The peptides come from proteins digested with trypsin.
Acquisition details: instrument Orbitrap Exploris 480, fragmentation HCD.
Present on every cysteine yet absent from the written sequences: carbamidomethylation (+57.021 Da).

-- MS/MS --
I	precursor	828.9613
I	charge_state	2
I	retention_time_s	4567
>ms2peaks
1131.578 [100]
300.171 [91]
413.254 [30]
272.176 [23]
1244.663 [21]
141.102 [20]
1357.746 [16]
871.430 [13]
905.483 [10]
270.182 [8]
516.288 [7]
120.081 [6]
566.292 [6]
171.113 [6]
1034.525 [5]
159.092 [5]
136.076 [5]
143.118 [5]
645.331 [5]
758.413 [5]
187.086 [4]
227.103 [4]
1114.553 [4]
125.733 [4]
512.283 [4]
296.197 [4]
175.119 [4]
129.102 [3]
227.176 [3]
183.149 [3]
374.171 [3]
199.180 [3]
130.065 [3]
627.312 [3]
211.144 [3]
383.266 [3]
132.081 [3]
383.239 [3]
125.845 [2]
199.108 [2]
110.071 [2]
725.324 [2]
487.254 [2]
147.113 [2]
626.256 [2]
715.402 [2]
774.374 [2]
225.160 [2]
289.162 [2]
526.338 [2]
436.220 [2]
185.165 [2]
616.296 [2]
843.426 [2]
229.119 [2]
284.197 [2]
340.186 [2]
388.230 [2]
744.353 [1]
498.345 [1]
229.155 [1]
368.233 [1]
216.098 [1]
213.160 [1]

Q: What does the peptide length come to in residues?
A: The peptide has 13 residues.

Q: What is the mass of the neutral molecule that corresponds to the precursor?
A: Applying (m/z − 1.00728) × 2 yields 1655.908 Da.

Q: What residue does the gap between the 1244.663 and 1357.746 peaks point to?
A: It works out to 113.083, which fits leucine or isoleucine (L/I) (residue mass 113.084).

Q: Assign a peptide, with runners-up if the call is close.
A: IWILPEFIEQVNR
Est. probability: 99%

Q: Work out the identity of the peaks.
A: 120.081 imm F; 159.092 imm W; 175.119 y1; 183.149 internal LP-CO; 199.108 internal PE-CO; 199.180 internal IL-CO; 211.144 internal LP; 227.103 internal PE; 227.176 internal IL; 272.176 a2; 289.162 y2; 300.171 b2; 340.186 internal LPE; 374.171 internal PEF; 388.230 y3; 413.254 b3; 487.254 internal LPEF; 498.345 a4; 516.288 y4; 526.338 b4; 566.292 y9++; 616.296 internal PEFIE; 645.331 y5; 744.353 internal PEFIEQ; 758.413 y6; 905.483 y7; 1034.525 y8; 1114.553 y9-NH3; 1131.578 y9; 1244.663 y10; 1357.746 y11

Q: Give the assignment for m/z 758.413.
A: You are looking at y6 at m/z 758.413, which corresponds to the last 6 residues (IEQVNR), charge 1+.

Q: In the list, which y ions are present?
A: y1, y2, y3, y4, y5, y6, y7, y8, y9, y10 and y11.